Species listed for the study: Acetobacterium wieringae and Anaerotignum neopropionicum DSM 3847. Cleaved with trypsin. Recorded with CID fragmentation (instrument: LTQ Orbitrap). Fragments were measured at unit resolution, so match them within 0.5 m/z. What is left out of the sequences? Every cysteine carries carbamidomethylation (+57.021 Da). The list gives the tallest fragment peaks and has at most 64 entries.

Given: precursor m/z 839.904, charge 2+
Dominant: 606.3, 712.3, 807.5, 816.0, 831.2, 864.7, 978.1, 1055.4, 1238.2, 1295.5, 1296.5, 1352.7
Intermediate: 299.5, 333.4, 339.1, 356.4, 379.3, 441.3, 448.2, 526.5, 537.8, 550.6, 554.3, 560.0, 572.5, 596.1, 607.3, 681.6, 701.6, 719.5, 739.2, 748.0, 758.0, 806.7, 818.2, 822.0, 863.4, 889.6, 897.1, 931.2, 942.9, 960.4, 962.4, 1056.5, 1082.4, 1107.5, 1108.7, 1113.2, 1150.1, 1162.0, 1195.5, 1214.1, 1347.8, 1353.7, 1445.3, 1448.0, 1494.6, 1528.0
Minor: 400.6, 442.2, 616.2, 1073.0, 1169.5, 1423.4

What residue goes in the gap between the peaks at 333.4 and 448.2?
The interval measures 114.8 and matches aspartate (D), residue mass 115.0.

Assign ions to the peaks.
[(333.4, "y3"), (441.3, "b6"), (448.2, "y4"), (554.3, "b7-H2O or y11(2+)"), (572.5, "b7"), (606.3, "y6"), (607.3, "y6+i"), (712.3, "y15(2+)"), (719.5, "y7"), (748.0, "y16(2+)"), (816.0, "b9"), (831.2, "p-H2O(2+)"), (863.4, "y9"), (960.4, "b11"), (978.1, "y10"), (1055.4, "b12-H2O"), (1056.5, "b12-H2O+i"), (1107.5, "y11"), (1238.2, "y12"), (1295.5, "y13"), (1352.7, "y14"), (1353.7, "y14+i"), (1423.4, "y15"), (1494.6, "y16")]

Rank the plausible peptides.
IAAAGGMEDGSIGTDVSK
Estimated confidence: 99%
Lower-ranked matches: none found

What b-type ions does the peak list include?
b6, b7, b9 and b11.